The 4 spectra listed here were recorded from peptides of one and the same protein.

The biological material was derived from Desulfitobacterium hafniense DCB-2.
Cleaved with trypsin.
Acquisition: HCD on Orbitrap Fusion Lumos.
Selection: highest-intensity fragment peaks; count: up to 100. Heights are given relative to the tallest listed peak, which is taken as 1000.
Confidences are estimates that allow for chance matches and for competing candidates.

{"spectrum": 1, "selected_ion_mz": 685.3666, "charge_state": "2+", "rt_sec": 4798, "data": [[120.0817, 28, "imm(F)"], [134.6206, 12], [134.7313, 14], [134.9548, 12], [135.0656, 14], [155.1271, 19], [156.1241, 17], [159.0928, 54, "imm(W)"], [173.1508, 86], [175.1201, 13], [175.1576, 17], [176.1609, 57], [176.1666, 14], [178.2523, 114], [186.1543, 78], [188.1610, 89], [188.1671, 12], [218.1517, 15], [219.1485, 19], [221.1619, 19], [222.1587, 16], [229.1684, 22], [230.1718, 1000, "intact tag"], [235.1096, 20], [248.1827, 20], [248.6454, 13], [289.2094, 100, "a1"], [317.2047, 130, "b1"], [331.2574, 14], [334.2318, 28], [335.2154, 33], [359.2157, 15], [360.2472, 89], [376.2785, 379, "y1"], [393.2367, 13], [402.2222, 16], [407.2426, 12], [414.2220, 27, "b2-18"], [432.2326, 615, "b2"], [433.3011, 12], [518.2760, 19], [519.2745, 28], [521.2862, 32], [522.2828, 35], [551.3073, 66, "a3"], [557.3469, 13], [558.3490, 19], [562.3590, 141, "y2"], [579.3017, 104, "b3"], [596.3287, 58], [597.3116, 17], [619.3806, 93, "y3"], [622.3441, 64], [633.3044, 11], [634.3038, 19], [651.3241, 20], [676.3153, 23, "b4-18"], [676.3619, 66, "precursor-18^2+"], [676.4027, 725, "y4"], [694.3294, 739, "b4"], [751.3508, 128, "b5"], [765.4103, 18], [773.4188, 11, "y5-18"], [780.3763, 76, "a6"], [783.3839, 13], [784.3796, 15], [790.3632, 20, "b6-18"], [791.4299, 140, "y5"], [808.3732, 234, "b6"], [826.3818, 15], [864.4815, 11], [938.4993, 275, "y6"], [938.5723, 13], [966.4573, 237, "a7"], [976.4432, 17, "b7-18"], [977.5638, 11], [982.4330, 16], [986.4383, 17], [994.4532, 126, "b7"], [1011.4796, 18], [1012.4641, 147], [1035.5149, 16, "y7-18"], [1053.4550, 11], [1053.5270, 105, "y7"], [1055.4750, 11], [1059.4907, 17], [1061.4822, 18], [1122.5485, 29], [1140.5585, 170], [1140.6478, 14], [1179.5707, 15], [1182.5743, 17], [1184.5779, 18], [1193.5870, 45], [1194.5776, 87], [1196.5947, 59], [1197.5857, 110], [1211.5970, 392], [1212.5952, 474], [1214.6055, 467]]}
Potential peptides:
* [TMT6plex]-SDFDGGWK[TMT6plex]	confident

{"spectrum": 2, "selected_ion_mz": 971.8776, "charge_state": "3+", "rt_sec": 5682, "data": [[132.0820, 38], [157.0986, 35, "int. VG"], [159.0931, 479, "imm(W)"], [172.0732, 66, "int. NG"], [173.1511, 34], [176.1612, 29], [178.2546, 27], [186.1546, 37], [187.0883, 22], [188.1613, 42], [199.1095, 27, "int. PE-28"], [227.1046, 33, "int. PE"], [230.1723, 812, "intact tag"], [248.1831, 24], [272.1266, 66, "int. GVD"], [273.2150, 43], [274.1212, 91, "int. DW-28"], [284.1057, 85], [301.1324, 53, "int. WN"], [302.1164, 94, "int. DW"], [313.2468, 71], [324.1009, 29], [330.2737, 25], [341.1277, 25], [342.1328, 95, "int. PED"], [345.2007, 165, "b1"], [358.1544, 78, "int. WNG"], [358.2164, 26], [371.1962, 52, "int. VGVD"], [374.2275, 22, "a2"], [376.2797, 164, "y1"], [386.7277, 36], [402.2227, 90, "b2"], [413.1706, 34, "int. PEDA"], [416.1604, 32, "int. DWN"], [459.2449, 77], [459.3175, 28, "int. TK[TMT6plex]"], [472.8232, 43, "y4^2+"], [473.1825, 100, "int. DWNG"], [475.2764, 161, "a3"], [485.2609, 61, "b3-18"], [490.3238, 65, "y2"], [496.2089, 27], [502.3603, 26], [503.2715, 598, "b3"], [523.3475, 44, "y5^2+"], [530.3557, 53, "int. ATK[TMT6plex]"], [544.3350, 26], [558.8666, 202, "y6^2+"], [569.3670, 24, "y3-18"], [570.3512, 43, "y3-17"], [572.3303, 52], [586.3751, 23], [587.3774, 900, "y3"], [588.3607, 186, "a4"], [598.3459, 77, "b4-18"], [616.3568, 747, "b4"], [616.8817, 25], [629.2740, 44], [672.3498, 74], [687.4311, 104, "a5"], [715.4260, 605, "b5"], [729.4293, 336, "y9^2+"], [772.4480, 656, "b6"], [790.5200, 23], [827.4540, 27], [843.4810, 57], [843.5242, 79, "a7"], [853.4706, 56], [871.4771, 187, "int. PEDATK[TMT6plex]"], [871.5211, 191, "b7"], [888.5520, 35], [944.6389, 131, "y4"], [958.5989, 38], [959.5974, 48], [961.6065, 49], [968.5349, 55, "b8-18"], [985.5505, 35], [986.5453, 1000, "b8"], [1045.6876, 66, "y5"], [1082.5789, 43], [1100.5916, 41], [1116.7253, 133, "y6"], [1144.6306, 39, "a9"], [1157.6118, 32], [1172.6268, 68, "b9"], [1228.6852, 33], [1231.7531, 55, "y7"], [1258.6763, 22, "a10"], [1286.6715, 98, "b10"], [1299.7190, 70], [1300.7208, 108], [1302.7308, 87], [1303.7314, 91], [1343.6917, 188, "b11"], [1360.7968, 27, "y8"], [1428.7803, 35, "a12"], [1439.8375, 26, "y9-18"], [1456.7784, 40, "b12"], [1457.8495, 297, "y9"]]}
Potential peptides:
* [TMT6plex]-N[Deamidated]GTIVGVDWNGIPEDATK[TMT6plex]PNK[TMT6plex]	confident

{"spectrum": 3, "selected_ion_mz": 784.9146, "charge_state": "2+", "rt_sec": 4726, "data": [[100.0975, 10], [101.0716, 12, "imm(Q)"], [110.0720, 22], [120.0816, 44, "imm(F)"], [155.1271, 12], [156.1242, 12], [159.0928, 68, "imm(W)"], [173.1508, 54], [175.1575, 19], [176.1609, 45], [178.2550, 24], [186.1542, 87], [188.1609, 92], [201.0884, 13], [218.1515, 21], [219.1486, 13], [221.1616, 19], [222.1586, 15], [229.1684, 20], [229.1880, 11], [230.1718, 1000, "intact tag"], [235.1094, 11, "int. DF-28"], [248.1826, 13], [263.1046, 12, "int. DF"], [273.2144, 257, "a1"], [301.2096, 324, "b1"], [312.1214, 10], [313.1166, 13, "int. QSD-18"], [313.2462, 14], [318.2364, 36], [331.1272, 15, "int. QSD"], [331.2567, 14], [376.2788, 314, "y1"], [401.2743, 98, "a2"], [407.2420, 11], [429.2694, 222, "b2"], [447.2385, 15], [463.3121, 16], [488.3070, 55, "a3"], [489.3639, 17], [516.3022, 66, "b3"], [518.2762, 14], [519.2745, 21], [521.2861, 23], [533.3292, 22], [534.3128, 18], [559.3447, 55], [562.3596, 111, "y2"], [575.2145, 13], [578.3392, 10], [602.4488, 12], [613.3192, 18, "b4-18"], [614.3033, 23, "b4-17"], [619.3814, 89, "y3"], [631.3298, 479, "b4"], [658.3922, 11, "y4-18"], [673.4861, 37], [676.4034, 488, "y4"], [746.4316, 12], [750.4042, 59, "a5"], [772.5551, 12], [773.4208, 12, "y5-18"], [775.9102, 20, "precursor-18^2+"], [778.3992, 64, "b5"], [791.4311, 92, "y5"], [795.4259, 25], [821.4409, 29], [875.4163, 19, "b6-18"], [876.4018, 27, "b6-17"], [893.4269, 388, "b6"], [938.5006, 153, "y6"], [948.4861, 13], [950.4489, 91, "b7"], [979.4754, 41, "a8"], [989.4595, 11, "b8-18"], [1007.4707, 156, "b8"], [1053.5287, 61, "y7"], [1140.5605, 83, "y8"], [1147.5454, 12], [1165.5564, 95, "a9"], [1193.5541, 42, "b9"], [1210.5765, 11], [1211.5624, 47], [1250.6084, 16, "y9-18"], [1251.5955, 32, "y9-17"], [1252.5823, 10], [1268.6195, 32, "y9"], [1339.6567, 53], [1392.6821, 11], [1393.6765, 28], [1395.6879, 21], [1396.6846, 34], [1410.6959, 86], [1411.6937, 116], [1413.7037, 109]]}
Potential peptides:
* [TMT6plex]-AQSDFDGGWK[TMT6plex]	confident

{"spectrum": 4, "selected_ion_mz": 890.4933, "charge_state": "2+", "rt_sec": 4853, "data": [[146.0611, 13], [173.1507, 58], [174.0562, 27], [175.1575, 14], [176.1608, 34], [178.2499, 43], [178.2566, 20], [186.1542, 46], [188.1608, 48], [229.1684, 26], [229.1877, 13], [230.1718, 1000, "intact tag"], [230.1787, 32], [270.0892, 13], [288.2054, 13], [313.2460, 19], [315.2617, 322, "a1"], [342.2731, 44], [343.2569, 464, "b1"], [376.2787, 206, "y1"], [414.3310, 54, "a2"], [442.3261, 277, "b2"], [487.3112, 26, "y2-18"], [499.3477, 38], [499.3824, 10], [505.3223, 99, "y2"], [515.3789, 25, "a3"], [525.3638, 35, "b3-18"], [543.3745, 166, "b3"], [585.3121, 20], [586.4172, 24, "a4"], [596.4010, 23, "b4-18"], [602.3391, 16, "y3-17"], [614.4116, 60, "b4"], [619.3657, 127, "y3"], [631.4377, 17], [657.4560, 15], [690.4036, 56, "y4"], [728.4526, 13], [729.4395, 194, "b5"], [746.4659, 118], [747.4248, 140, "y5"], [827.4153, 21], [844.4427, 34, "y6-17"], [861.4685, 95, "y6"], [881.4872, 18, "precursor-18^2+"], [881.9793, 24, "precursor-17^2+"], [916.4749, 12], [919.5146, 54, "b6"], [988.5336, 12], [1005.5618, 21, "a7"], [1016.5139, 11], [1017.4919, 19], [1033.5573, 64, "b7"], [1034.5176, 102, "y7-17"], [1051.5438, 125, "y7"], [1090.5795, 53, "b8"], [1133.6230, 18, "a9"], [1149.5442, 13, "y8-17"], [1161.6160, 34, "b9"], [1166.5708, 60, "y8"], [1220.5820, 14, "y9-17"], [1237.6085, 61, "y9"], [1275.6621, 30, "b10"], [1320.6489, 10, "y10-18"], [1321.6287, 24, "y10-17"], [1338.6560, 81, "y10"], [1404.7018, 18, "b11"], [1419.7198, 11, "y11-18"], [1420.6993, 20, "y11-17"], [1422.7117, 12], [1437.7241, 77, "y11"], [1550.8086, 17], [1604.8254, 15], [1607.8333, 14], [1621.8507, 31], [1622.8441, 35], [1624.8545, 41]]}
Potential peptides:
* [TMT6plex]-IVTADW[Trp->Kynurenin]NGANEK[TMT6plex]	probable

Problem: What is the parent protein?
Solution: Major membrane immunogen, membrane-anchored lipoprotein (Dhaf_1503, B8FP30).

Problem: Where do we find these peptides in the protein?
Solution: AQSDFDGGWK (51-60), SDFDGGWK (53-60), IVTADWNGANEK (72-83), NGTIVGVDWNGIPEDATKPNK (322-342).

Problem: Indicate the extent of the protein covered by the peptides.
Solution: They cover 43 of 415 residues (10%).